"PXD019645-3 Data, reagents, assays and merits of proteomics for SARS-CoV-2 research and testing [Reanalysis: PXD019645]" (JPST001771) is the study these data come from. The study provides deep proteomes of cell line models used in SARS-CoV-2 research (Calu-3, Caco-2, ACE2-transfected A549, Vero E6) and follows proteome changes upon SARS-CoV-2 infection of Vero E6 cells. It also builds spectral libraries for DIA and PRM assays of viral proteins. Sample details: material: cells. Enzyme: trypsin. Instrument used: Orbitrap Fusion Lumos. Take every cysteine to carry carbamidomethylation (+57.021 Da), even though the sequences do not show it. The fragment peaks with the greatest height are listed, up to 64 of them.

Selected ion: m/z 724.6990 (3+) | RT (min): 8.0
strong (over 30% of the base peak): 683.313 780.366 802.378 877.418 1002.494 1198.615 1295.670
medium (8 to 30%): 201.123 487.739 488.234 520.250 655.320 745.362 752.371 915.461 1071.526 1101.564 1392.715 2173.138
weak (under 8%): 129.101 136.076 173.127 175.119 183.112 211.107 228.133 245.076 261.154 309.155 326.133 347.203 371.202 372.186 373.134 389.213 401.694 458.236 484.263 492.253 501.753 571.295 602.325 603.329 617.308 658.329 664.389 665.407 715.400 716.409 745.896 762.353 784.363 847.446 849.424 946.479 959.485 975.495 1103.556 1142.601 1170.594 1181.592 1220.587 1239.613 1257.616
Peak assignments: y1 +R at 175.119, y3 +TA at 347.203, y4 +H at 484.263, y5 +S at 571.295, y6 +S at 658.329, y7 +S at 745.362, y8 +G at 802.378, y8²⁺ at 401.694, y9 +L at 915.461, y9²⁺ at 458.236, y10 +S at 1002.494, y10²⁺ at 501.753, y11 +V at 1101.564, y12 +P at 1198.615, y13 +P at 1295.670, y14 +P at 1392.715, b4 at 520.250, b5 +Y at 683.313, b6 +P at 780.366, b7 +P at 877.418, b8²⁺ +P at 487.739, b9 +P at 1071.526, b10 +V at 1170.594, b11 +S at 1257.616, y8-H2O at 784.363, y12-NH3 at 1181.592, b6-H2O at 762.353, b11-H2O at 1239.613, a4 at 492.253, a5 at 655.320, a6 at 752.371, a7 at 849.424, a10 at 1142.601, internal SL-CO at 173.127, internal SL-H2O at 183.112, internal SL at 201.123, imm Y at 136.076
What it could be:
- SRFEYPPPPVSLGSSSHTAR: 98%
Calculated mass: 2171.0760 Da
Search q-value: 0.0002
Neutral mass: 2171.075 Da